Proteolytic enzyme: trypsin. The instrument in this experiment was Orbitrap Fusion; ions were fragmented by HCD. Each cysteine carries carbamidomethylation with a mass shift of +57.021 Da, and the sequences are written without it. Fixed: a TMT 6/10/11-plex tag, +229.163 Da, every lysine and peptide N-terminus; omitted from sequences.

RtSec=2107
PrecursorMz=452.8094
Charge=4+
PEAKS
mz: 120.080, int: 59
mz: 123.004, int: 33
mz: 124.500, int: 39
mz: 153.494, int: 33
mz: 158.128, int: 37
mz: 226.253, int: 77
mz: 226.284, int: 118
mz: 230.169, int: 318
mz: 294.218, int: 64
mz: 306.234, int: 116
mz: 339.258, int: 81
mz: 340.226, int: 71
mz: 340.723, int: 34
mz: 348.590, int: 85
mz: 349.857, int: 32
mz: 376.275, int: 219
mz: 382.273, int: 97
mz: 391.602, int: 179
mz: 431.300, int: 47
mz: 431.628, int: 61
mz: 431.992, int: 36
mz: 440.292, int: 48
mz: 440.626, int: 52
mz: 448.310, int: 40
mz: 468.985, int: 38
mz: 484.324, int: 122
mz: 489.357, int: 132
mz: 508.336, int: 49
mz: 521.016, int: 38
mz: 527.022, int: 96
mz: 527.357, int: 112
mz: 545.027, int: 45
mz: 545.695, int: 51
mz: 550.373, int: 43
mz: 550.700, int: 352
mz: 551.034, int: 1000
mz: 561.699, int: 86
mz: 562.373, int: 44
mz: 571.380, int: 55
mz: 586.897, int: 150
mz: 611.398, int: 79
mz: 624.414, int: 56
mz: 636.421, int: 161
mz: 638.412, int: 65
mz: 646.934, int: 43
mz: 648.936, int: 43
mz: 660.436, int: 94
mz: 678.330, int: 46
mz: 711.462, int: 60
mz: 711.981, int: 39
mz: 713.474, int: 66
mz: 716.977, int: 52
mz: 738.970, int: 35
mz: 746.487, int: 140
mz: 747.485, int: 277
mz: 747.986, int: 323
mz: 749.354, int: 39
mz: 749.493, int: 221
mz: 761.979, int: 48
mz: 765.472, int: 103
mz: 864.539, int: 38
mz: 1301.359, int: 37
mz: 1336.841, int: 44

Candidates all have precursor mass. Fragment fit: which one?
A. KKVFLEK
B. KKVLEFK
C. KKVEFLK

Selected: C, KKVEFLK. b and y ions matched to peaks: 7 for A, 7 for B and 13 for C.

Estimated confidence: 99%
Marked peaks:
mz,ion
230.169,whole tag
376.275,y1
391.602,b4+++
636.421,y3
586.897,b4++
489.357,y2
765.472,y4
660.436,b5++
348.590,b3+++
611.398,y6++
294.218,b1++
120.080,immonium F
440.626,b5+++
716.977,b6++
448.310,prec-H2O++++
864.539,y5